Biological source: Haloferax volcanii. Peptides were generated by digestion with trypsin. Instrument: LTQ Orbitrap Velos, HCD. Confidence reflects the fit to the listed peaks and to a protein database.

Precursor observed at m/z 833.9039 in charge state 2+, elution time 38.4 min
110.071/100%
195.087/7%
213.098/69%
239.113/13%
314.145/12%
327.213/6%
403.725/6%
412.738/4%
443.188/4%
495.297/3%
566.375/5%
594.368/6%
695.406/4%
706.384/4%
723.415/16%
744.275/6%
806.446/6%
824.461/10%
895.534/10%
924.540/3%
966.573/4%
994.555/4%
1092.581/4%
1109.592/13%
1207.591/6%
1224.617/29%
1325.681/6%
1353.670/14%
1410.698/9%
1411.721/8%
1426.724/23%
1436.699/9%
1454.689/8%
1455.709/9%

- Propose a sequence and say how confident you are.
  RVAPAVETVADDETHG (99%)

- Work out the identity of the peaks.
  imm H = 110.071; y2-H2O = 195.087; y2 = 213.098; int TH = 239.113; y3 = 314.145; b3 = 327.213; b8-H2O++ = 403.725; b8++ = 412.738; y4 = 443.188; b5 = 495.297; a6 = 566.375; b6 = 594.368; b7-NH3 = 706.384; b7 = 723.415; y7 = 744.275; b8-H2O = 806.446; b8 = 824.461; a10 = 966.573; b10 = 994.555; b11-NH3 = 1092.581; b11 = 1109.592; b12-NH3 = 1207.591; b12 = 1224.617; b13 = 1353.670; b14-H2O = 1436.699; b14 = 1454.689

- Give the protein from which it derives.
  NUDIX domain-containing protein (JK351_12485, A0A8T5C3S2), residues 128 to 143; number of other genes with the same peptide: 3.